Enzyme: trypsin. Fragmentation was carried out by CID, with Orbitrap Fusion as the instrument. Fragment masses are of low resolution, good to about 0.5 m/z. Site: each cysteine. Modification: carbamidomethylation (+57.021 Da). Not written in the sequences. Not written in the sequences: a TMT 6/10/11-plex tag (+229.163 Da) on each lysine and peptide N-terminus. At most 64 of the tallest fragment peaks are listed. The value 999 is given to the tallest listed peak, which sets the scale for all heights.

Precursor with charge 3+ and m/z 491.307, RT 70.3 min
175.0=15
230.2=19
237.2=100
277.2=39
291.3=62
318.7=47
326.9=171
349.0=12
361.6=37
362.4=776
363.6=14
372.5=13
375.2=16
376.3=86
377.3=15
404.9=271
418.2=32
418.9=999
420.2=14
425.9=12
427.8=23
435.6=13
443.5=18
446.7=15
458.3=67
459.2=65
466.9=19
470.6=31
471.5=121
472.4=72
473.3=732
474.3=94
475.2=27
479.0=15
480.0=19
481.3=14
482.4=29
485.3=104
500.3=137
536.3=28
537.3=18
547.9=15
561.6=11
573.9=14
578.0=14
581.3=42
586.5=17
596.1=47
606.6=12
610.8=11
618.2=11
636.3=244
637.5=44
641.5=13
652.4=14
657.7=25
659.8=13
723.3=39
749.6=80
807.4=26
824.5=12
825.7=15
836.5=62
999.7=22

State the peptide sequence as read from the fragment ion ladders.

Precursor at m/z 491.307 and 3+, hence neutral mass 1470.899 Da.

The y ions, taken from the C-terminus, build up from water plus a proton (19.018):
y1 376.3: +357.3 = K(+229.16)
y2 473.3: +97.0 = P
y3 636.3: +163.0 = Y
y4 749.6: +113.3 = L/I
Step from the last y ion to MH+: 722.3 = a gap, not read here

b ions in order from the N-terminus, measured from a proton (1.007):
b? 581.3: +580.3 = a gap, not read here
b? 723.3: +142.0 = a gap consistent with A + A
b? 836.5: +113.2 = L/I
b? 999.7: +163.2 = Y
Taking water and the last b ion from MH+ leaves 454.2 = a mass that would fit K(+229.16) + P

These singly charged ions give only part of the sequence: [580.3][142.0]LYPK. L = Leu or Ile.

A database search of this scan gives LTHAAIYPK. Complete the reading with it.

580.3 = [+229.1629]-LTH (calculated 580.354)
142.0 = AA (calculated 142.074)
The peptide's calculated mass is 1470.896 Da.

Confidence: 99%
Fragment matches: 237.2: y2²⁺, 291.3: b3²⁺, 318.7: y3²⁺, 326.9: b4²⁺, 362.4: b5²⁺, 376.3: y1, 377.3: y1+i, 418.9: b6²⁺, 473.3: y2, 474.3: y2+i, 485.3: prec-H2O³⁺, 500.3: b7²⁺, 581.3: b3, 636.3: y3, 637.5: y3+i, 723.3: b5, 749.6: y4, 836.5: b6, 999.7: b7